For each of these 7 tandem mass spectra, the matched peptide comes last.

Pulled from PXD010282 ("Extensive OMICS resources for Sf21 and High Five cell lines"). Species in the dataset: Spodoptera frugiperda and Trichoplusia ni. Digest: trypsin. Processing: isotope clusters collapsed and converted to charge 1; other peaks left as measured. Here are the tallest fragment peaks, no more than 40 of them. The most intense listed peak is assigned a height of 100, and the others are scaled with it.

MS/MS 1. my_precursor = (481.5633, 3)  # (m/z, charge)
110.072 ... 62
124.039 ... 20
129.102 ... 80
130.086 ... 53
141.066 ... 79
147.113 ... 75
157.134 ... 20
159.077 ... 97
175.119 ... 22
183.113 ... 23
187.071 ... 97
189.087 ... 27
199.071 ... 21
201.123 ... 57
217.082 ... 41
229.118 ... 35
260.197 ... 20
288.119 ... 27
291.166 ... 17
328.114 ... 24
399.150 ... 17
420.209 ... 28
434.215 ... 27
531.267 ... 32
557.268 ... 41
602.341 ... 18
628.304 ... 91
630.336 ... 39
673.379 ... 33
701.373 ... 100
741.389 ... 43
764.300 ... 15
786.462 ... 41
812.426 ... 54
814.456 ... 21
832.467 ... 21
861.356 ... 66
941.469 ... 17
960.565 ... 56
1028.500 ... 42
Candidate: GEVESEAIAHEGSK
Assignment confidence: 99%
Calculated monoisotopic mass: 1441.6685 Da
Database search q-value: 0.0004
Measured neutral mass: 1441.668 Da
Peaks accounted for:
H immonium	110.07
y1-H2O	129.10
y1-NH3	130.09
y1	147.11
a2	159.08
b2	187.07
int ES-CO	189.09
int ES-H2O	199.07
int EV-CO	201.12
int ES	217.08
int EV	229.12
int SEA	288.12
y3	291.17
y4	420.21
y5	557.27
y6	628.30
y7	741.39
y8	812.43
y9	941.47
y10	1028.50

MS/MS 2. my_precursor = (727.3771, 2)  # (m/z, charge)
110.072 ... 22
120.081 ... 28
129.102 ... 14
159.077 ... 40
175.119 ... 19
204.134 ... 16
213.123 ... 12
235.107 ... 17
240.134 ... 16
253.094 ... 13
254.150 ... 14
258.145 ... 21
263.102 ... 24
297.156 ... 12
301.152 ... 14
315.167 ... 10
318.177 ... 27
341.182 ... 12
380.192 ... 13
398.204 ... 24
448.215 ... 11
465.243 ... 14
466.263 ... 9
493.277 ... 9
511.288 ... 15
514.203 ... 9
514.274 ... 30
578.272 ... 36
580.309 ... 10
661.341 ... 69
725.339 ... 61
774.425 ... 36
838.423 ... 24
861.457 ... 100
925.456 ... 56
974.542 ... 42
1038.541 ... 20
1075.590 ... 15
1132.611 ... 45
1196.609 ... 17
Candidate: TGVGTLSIFGAM[Oxidation]QR
Assignment confidence: 99%
Calculated monoisotopic mass: 1452.7395 Da
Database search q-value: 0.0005
Measured neutral mass: 1452.740 Da
Peaks accounted for:
F immonium	120.08
b2	159.08
y1	175.12
b3-H2O	240.13
b3	258.15
b4-H2O	297.16
b4	315.17
b5-H2O	398.20
b6-H2O	511.29
y5-CH4SO	514.27
y5	578.27
y6-CH4SO	661.34
y6	725.34
y7-CH4SO	774.43
y7	838.42
y8-CH4SO	861.46
y8	925.46
y9-CH4SO	974.54
y9	1038.54
y10-CH4SO	1075.59
y11-CH4SO	1132.61
y11	1196.61

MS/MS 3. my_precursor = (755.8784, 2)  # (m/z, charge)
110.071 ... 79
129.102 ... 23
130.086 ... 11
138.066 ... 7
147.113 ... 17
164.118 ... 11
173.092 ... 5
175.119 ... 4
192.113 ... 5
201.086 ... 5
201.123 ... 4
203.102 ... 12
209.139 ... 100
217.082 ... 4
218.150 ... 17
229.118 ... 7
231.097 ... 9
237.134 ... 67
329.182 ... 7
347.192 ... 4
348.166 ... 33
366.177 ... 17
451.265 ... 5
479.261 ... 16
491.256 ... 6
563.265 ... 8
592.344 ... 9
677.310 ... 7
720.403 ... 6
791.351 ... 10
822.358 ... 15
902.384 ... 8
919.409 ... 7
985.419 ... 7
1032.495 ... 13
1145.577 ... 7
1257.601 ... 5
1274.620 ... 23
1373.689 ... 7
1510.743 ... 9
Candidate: HVEILQNNSEEAK
Assignment confidence: 99%
Calculated monoisotopic mass: 1509.7423 Da
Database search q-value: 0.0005
Measured neutral mass: 1509.742 Da
Peaks accounted for:
H immonium	110.07
y1-H2O	129.10
y1-NH3	130.09
y1	147.11
int EA-CO	173.09
int EA	201.09
y2-NH3	201.12
a2	209.14
int SE	217.08
y2	218.15
int VE	229.12
b2	237.13
y3-H2O	329.18
y3	347.19
b3-H2O	348.17
b3	366.18
a4	451.27
b4	479.26
y5	563.27
b5	592.34
y6	677.31
b6	720.40
y7	791.35
y8-NH3	902.38
y8	919.41
y9	1032.50
y10	1145.58
y11-NH3	1257.60
y11	1274.62
y12	1373.69
parent	1510.74

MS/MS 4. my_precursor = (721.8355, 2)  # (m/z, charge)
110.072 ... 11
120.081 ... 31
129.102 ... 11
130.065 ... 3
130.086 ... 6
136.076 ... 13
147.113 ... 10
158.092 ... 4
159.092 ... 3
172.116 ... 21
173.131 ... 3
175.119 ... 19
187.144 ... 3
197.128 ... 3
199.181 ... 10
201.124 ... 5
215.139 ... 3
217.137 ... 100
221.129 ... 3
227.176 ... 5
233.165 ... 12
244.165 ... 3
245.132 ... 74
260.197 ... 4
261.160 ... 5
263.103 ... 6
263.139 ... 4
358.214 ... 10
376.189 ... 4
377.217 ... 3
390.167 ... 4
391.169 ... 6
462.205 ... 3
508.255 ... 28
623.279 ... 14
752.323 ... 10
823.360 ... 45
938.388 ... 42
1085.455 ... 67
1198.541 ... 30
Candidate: MLIFDAEDMTTR
Assignment confidence: 99%
Calculated monoisotopic mass: 1441.6581 Da
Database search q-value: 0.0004
Measured neutral mass: 1441.656 Da
Peaks accounted for:
F immonium	120.08
y1-NH3	158.09
y1	175.12
int LI-CO	199.18
a2	217.14
int LI	227.18
int IF-CO	233.17
b2	245.13
int IF	261.16
int FD	263.10
b3	358.21
int IFD	376.19
y3	377.22
y4	508.26
y5	623.28
y6	752.32
y7	823.36
y8	938.39
y9	1085.46
y10	1198.54

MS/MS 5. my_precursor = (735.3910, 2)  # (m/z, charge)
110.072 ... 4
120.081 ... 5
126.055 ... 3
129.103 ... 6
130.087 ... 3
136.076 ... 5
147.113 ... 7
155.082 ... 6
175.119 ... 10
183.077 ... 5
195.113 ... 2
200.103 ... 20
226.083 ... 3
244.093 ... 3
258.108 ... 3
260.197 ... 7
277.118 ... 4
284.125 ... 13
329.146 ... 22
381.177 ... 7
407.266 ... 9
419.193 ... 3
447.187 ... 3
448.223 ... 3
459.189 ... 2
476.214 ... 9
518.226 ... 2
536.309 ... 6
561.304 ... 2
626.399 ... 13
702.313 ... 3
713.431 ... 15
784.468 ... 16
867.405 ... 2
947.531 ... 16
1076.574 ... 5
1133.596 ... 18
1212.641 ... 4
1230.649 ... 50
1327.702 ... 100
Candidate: AAPPGEYASPLQLR
Assignment confidence: 99%
Calculated monoisotopic mass: 1468.7674 Da
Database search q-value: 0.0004
Measured neutral mass: 1468.767 Da
Peaks accounted for:
Y immonium	136.08
int PG	155.08
y1	175.12
int PP	195.11
int PGE	284.13
int PPGE	381.18
int YASP	419.19
int PGEY	447.19
int PGEYA	518.23
y5	626.40
y6	713.43
y7	784.47
y8	947.53
y9	1076.57
y10	1133.60
y11-H2O	1212.64
y11	1230.65
y12	1327.70

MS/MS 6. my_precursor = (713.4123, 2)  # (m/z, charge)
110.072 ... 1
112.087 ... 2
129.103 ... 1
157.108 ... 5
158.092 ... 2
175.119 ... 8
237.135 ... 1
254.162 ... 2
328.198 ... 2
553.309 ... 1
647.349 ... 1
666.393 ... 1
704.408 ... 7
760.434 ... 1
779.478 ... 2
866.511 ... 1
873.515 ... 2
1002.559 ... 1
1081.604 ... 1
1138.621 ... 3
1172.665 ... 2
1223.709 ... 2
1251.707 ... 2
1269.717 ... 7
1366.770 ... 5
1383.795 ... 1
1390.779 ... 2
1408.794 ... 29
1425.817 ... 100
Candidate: RPGLELLSSQGLR
Assignment confidence: 99%
Calculated monoisotopic mass: 1424.8100 Da
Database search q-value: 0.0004
Measured neutral mass: 1424.810 Da
Peaks accounted for:
R-NH3 immonium	112.09
y1-H2O	157.11
y1-NH3	158.09
y1	175.12
b2-NH3	237.14
b2	254.16
y3-NH3	328.20
b5	553.31
y6	647.35
b6	666.39
parent-H2O(2+)	704.41
y7	760.43
b7	779.48
b8	866.51
y8	873.52
y9	1002.56
b10	1081.60
b11	1138.62
y11	1172.67
a12	1223.71
b12	1251.71
y12	1269.72
parent	1425.82

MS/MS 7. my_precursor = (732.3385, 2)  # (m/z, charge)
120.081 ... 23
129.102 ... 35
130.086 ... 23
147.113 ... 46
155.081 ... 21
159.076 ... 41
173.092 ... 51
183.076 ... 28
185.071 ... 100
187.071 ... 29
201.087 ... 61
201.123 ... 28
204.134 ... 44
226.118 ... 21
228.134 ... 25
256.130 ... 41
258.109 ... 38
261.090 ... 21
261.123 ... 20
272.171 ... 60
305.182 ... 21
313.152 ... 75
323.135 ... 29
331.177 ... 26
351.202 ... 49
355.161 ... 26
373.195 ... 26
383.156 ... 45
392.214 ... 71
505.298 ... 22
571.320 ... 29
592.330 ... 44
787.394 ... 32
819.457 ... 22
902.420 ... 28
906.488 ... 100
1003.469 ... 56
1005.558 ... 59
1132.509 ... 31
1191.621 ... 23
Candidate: LSMETDTDEAVPR
Assignment confidence: 99%
Calculated monoisotopic mass: 1462.6610 Da
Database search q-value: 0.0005
Measured neutral mass: 1462.662 Da
Peaks accounted for:
b2	201.12
y2	272.17
y5	571.32
y7	787.39
y8	902.42
y9	1003.47
y10	1132.51